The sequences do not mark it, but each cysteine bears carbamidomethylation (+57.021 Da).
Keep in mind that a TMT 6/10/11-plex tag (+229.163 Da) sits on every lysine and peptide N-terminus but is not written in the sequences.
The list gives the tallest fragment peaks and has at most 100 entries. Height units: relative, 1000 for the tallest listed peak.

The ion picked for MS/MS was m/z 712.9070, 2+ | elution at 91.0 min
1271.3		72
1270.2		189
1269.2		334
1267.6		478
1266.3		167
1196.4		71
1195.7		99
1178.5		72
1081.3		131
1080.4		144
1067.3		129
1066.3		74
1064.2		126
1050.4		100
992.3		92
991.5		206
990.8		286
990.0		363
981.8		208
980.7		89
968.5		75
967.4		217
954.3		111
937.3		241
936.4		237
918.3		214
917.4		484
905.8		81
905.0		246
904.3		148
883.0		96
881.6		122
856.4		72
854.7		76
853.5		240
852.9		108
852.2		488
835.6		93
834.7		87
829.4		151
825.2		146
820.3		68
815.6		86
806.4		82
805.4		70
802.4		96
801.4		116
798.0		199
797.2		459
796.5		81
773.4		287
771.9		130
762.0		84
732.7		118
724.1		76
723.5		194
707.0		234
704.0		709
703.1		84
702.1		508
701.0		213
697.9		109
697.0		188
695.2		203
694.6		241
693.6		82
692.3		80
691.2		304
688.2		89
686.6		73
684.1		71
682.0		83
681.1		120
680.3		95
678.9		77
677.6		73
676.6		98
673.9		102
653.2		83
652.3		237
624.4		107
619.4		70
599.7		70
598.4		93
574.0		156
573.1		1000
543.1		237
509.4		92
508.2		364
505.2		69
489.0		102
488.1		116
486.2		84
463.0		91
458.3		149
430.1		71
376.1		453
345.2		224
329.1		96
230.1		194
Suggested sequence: DLDEAYLK - firm, 99%
Modified residues: only the fixed ones; Molecular formula: C59[13C]8H107N11[15N]2O20; Calculated mass: 1423.7964 Da; Precursor mass error: +2.1 ppm; Matched intensity: 31%; Neutral mass: 1423.799 Da; Residues the ladder does not order: none
Assigned peaks:
ion	m/z
b3	573.1
p-H2O(2+)	704.0
b4	702.1
y5	852.2
y1	376.1
b5	773.4
b6	936.4
y3	652.3
b1	345.2
y6	967.4
y4	723.5
b3+i	574.0
b2	458.3
y7	1080.4
b4+i	703.1
y3+i	653.2
y6+i	968.5
a2	430.1
b4-H2O	684.1

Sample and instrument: Species listed for the study: Homo sapiens and Mus musculus. Recorded for this sample: material: hippocampus; tmt channels: Ubqln2 knockout and wild type littermates mixed; method: TMT10-plex SPS-MS3, Orbitrap Fusion; fraction: 11. Cleaved with trypsin. Which fragmentation method? CID. Fragment m/z values are accurate only to about 0.5.